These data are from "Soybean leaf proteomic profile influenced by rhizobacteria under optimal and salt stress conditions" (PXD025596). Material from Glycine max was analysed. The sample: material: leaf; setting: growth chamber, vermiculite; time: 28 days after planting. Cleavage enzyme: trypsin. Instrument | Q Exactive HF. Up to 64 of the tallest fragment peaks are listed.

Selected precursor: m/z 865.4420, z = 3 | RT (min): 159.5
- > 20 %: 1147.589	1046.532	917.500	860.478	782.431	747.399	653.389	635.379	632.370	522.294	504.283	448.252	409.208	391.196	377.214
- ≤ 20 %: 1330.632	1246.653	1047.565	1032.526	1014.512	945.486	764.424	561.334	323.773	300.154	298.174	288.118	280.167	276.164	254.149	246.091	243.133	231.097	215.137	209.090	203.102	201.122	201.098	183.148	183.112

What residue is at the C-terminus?
R (arginine).

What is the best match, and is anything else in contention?
EPVTLLEYSMNAVTEGIDAIATTR
Conf.: 99%

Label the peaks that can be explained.
183.112 is int(VT-H2O), 201.122 is int(VT), 203.102 is int(TT), 209.090 is b2-H2O, 215.137 is int(TL), 231.097 is int(TE), 243.133 is int(LE), 246.091 is int(MN), 276.164 is y2, 288.118 is int(TEG), 298.174 is a3, 300.154 is int(EGI), 377.214 is y3, 409.208 is b4-H2O, 448.252 is y4, 522.294 is b5-H2O, 561.334 is y5, 632.370 is y6, 635.379 is b6-H2O, 653.389 is b6, 747.399 is y7, 764.424 is b7-H2O, 782.431 is b7, 860.478 is y8, 917.500 is y9, 945.486 is b8, 1014.512 is b9-H2O, 1032.526 is b9, 1046.532 is y10, 1147.589 is y11, 1246.653 is y12, 1330.632 is b12-H2O

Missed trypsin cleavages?
It has none.

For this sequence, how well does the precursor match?
The expected m/z is 865.4388, making the error +3.7 ppm.

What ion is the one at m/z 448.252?
The peak at m/z 448.252 is y4: the last 4 residues (ATTR), charge 1+.

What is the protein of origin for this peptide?
2-isopropylmalate synthase (LOC100812918, I1NJA3), residues 539 to 562.